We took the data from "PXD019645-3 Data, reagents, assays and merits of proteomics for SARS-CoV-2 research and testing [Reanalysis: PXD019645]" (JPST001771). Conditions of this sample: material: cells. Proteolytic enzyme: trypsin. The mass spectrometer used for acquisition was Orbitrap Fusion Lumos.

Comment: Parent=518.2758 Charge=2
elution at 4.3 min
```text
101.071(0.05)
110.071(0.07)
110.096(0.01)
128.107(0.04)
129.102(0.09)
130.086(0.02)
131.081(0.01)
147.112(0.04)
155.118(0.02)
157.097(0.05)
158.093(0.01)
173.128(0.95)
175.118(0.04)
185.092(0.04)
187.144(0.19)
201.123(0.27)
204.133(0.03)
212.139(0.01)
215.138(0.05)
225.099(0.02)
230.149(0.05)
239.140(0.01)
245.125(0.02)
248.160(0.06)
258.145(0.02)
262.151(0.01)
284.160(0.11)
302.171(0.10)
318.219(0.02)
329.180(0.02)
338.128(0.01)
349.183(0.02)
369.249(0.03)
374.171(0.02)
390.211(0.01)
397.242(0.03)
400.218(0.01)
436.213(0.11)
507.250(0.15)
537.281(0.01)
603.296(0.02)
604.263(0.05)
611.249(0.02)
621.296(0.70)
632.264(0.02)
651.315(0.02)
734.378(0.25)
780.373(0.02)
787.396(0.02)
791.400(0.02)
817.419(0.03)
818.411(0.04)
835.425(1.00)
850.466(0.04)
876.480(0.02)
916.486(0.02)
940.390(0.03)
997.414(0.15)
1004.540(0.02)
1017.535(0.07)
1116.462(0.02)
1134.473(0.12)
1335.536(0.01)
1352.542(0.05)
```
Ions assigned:
- y1 +R, 175.12
- y2 +S, 262.15
- y3 +S, 349.18
- y4 +S, 436.21
- y5 +A, 507.25
- y6 +N, 621.30
- y7 +I, 734.38
- y8 +T, 835.43
- b2 +TV, 201.12
- b3 +T, 302.17
- y1-NH3, 158.09
- y2-NH3, 245.13
- y6-NH3, 604.26
- y8-H2O, 817.42
- y9-H2O, 916.49
- b3-H2O, 284.16
- b4-H2O, 397.24
- a2, 173.13
- TI-CO internal, 187.14
- TI internal, 215.14
- TIN internal, 329.18
- TINA internal, 400.22
Top hit: TVTINASSSR - 0.99
Modified residues: none | Mass error: +1.4 ppm | Intensity explained: 74%
Another precursor seems to contribute: TVMSHGC[+57.0215]ENFNTR [z=3] - y3 390.21, y4 537.28, y5 651.32, y7 940.39, y8 997.41, y9 1134.47, y11 1352.54